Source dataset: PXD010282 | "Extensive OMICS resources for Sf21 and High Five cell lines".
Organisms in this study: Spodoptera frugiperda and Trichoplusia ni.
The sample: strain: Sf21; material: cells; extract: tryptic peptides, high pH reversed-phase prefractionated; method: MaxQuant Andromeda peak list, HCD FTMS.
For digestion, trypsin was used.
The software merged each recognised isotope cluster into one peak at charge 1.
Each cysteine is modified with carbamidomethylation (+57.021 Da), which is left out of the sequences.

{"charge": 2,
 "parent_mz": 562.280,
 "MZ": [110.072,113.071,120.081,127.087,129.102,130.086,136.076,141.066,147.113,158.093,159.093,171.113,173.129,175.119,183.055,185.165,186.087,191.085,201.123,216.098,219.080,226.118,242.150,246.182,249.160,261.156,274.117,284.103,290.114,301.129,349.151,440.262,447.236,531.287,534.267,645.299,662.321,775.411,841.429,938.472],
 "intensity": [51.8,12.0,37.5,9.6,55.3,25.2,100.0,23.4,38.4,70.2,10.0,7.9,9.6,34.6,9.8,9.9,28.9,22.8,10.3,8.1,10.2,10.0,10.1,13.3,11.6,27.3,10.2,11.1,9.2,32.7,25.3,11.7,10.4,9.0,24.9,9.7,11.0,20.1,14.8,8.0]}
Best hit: NAYLQSWNK (99%)
Calculated mass: 1122.5458 Da
Bond coverage: 7 of 8
Measured neutral mass: 1122.545 Da
Order taken from the database: N1-A2
Fragment matches: 129.102 y1-H2O | 130.086 y1-NH3 | 136.076 imm. Y | 147.113 y1 | 158.093 a2 | 159.093 imm. W | 186.087 b2 | 216.098 int(QS) | 242.150 int(LQ) | 261.156 y2 | 274.117 int(SW) | 301.129 int(WN) | 349.151 b3 | 447.236 y3 | 534.267 y4 | 645.299 y5-NH3 | 662.321 y5 | 775.411 y6 | 938.472 y7